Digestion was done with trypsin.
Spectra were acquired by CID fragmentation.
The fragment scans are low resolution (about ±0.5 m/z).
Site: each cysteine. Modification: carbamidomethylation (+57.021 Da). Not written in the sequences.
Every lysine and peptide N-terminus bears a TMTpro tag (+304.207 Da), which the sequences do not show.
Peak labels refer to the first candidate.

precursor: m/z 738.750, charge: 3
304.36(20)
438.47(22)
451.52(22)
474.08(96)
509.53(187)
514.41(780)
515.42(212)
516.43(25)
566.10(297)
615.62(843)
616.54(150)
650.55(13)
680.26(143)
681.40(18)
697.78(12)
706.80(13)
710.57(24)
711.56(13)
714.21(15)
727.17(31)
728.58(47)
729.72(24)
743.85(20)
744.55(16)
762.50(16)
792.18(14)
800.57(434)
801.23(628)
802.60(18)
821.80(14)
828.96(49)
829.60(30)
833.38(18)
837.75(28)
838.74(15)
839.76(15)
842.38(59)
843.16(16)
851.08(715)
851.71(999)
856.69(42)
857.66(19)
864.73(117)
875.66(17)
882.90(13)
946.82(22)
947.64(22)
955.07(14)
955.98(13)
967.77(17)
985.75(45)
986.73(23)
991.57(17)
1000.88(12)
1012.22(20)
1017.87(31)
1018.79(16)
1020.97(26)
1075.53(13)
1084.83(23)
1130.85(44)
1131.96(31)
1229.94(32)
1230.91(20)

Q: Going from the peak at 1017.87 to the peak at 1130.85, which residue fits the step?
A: The residue mass of leucine or isoleucine (L/I) is 113.08, which matches the gap of 112.98.

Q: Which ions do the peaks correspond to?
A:
304.36: y2 +ER
514.41: y4 +PI
728.58: y6 +LT
856.69: y7 +Q
985.75: y8 +E
1084.83: y9 +V
727.17: y13^2
946.82: b6
474.08: b6^2
1017.87: b7 +A
509.53: b7^2
1130.85: b8 +L
566.10: b8^2
1229.94: b9 +V
680.26: b10^2 +E
800.57: b12^2 +QL
851.08: b13^2 +T
1020.97: b16^2 +PIE
710.57: y6-H2O
615.62: y5 or b9^2
515.42: y4 M+1
711.56: y6-H2O M+1
729.72: y6 M+1
986.73: y8 M+1
1018.79: b7 M+1
1131.96: b8 M+1
1230.91: b9 M+1

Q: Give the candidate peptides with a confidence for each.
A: AEQEIAALVEQLTPIER
Confidence: 99%
Other candidates: -

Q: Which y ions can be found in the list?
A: y2, y4, y6, y7, y8, y9 and y13.

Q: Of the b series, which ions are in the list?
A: b6, b7, b8, b9, b10, b12, b13 and b16.

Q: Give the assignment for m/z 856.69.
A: m/z: 856.69 | Ion: y7 | Description: the last 7 residues (QLTPIER), charge 1+

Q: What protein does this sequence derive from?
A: Helicase SRCAP (SRCAP, Q6ZRS2), residues 2298 to 2314.